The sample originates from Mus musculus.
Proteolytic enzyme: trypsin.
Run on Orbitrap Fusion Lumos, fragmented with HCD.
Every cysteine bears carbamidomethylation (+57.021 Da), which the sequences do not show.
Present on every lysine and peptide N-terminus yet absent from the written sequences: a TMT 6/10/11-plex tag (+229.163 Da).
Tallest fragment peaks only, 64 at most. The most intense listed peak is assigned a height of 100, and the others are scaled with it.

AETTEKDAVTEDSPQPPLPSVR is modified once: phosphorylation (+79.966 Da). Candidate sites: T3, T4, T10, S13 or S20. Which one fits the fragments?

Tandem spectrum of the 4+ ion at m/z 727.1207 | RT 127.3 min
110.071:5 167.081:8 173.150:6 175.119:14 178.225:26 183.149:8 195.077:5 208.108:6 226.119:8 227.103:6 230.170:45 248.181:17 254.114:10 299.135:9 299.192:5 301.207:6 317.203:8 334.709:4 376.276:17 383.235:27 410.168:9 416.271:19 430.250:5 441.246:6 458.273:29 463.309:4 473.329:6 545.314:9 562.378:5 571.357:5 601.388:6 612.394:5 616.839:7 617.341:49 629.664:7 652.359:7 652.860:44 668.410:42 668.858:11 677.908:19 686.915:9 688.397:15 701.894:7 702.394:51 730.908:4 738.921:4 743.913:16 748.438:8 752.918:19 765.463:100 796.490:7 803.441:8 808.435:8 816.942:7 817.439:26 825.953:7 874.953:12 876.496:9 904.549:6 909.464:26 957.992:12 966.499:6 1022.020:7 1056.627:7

The modification must be on S13, not on T10, to fit b10²⁺ at 752.918, b11²⁺ at 817.439 and b12²⁺ at 874.953. The fragment evidence, y4 at 458.273, y6 at 668.410 and y7 at 765.463, agrees with S13 but not with S20. The ions b7²⁺ at 617.341, b8²⁺ at 652.860 and b9²⁺ at 702.394 fit S13 and not T4. Site = S13; peptide = AETTEKDAVTEDS[+79.9663]PQPPLPSVR.

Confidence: 98%
Explained peaks: 175.119 [y1] | 226.119 [int. PQ] | 230.170 [cleaved tag] | 301.207 [b1] | 334.709 [y6²⁺] | 383.235 [y7²⁺] | 430.250 [b2] | 441.246 [y4-NH3] | 458.273 [y4] | 571.357 [y5] | 617.341 [b7²⁺] | 652.860 [b8²⁺] | 668.410 [y6] | 702.394 [b9²⁺] | 743.913 [b10-H2O²⁺] | 748.438 [y7-NH3] | 752.918 [b10²⁺] | 765.463 [y7] | 808.435 [b11-H2O²⁺] | 817.439 [b11²⁺] | 874.953 [b12²⁺] | 876.496 [y8-NH3] | 909.464 [b13-H3PO4²⁺] | 957.992 [b14-H3PO4²⁺] | 1022.020 [b15-H3PO4²⁺]